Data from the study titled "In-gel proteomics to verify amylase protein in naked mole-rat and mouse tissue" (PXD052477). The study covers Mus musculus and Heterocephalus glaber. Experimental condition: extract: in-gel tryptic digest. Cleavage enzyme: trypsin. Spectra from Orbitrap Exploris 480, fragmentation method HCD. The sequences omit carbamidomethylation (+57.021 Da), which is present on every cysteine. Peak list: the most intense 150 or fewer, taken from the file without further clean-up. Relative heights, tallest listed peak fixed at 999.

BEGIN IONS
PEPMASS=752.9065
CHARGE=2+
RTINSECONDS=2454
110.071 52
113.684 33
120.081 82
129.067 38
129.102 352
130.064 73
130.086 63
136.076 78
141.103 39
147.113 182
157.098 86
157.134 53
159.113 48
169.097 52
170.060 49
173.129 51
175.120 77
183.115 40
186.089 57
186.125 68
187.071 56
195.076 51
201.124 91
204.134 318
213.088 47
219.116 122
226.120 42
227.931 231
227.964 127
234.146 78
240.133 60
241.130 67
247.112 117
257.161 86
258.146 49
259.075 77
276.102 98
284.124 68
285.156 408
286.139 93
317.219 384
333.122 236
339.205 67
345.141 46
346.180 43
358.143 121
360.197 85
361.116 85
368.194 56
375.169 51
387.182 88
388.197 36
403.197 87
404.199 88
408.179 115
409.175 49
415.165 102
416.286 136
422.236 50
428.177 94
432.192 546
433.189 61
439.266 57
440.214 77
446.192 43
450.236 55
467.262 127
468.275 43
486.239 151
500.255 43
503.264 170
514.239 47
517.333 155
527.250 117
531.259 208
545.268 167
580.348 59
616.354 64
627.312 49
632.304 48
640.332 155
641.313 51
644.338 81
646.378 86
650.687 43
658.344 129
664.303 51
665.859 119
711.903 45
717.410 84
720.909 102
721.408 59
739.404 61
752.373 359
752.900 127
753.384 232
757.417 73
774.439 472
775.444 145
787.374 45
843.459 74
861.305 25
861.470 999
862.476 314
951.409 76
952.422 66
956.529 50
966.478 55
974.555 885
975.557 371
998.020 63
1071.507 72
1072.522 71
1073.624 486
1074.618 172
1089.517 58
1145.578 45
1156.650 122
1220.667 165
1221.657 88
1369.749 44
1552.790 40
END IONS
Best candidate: VGQM(ox)VLSGAETVLGK - 0.99
Modified residues: oxidation on M4
Mass error: +1.2 ppm
Matched intensity: 65%
Bond coverage: 13 of 14
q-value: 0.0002
Observed mass: 1503.798 Da
Order taken from the database: V1-G2
Peaks accounted for: 861.47 = y9, 974.56 = y10, 432.19 = b4, 1073.62 = y11, 774.44 = y8, 285.16 = b3, 317.22 = y3, 975.56 = y10 M+1, 129.10 = a2, 204.13 = y2, 862.48 = y9 M+1, 333.12 = int. GQM(ox), 531.26 = b5, 147.11 = y1, 1074.62 = y11 M+1, 503.26 = a5, 1220.67 = y12, 517.33 = y5, 775.44 = y8 M+1, 416.29 = y4, 467.26 = b5-CH4SO, 219.12 = int. M(ox)V-CO, 665.86 = y13-H2O++, 247.11 = int. M(ox)V, 720.91 = precursor-CH4SO++, 415.17 = b4-NH3, 276.10 = int. QM(ox), 201.12 = int. LS, 404.20 = a4, 157.10 = b2, 646.38 = y6, 257.16 = a3, 360.20 = int. M(ox)VL, 717.41 = y7, 644.34 = b6, 843.46 = y9-H2O, 757.42 = y8-NH3, 1071.51 = b11-H2O, 186.13 = y2-H2O, 616.35 = a6, 130.09 = y1-NH3, 240.13 = int. LSG-H2O, 721.41 = precursor-CH4SO++ M+1, 580.35 = b6-CH4SO, 1089.52 = b11, 186.09 = int. GQ, 368.19 = b4-CH4SO, 375.17 = int. QM(ox)V, 173.13 = int. LS-CO, 956.53 = y10-H2O, 422.24 = y9-H2O++, 627.31 = b6-NH3, 258.15 = int. LSG, 514.24 = b5-NH3, 345.14 = int. SGAE, 183.12 = int. LS-H2O, 129.07 = int. GA